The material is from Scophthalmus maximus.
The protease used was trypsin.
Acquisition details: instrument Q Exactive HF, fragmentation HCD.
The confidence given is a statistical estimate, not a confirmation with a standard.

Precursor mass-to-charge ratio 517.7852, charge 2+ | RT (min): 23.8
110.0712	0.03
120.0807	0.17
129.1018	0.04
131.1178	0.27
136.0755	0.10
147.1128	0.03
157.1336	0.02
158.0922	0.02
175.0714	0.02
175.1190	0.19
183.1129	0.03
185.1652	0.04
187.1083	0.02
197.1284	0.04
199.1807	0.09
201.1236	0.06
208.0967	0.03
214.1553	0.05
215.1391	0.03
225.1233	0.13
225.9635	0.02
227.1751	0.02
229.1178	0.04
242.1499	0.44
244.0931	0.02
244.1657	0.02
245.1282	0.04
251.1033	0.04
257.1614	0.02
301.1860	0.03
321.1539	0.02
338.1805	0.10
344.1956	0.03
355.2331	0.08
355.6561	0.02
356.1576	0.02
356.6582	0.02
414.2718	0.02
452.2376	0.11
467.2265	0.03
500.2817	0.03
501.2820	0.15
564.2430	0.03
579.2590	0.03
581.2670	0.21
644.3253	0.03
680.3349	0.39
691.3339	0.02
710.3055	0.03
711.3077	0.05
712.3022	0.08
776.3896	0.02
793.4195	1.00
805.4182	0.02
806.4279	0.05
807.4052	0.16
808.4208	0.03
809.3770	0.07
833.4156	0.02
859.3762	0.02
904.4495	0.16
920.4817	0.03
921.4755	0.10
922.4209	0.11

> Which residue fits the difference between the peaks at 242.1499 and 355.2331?
The spacing of 113.0832 matches leucine or isoleucine (L/I), whose residue mass is 113.0841.

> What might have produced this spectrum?
LQLVNEYR
Probability: 99%
Alternatives: nothing close

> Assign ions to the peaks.
175.1190 y1
338.1805 y2
467.2265 y3
581.2670 y4
680.3349 y5
793.4195 y6
921.4755 y7
242.1499 b2
355.2331 b3
158.0922 y1-NH3
321.1539 y2-NH3
564.2430 y4-NH3
776.3896 y6-NH3
904.4495 y7-NH3
452.2376 y7-H2O++
225.1233 b2-NH3
214.1553 a2
244.0931 internal NE
136.0755 immonium Y

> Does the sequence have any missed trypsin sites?
None.

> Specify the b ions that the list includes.
b2 and b3.

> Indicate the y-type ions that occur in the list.
y1, y2, y3, y4, y5, y6 and y7.

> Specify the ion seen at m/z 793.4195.
The identity of the m/z 793.4195 peak is y6: the last 6 residues (LVNEYR), charge 1+.